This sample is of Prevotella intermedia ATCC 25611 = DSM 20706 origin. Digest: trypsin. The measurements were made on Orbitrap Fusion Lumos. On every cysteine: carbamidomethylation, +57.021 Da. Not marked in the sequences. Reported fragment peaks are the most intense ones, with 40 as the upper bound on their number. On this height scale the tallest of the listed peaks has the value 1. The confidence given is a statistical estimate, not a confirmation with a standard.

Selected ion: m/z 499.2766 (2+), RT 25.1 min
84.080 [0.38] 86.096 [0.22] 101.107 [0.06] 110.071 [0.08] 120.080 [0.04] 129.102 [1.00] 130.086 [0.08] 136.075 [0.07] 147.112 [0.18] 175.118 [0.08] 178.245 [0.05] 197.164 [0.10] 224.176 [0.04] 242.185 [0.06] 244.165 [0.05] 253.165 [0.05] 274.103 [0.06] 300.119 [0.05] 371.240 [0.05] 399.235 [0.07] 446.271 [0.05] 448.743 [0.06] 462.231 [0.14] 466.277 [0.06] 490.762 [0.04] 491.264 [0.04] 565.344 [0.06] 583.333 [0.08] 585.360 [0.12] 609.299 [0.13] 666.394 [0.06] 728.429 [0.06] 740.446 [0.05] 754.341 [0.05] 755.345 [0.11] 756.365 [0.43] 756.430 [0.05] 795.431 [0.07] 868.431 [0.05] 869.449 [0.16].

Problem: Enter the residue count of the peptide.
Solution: Length: 9 residues.

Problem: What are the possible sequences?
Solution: KIFFGNSGK, high, 99%

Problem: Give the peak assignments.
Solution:
y1-H2O: 129.102
y7: 756.365
Imm-K-NH3: 84.080
Imm-L/I: 86.096
y1: 147.112
y8: 869.449
y5: 462.231
y6: 609.299
y1-NH3: 130.086
a1: 101.107
b2: 242.185
b3-H2O: 371.240
p-NH3(2+) M+1: 491.264
Imm-F: 120.080
b2-H2O: 224.176
p-NH3(2+): 490.762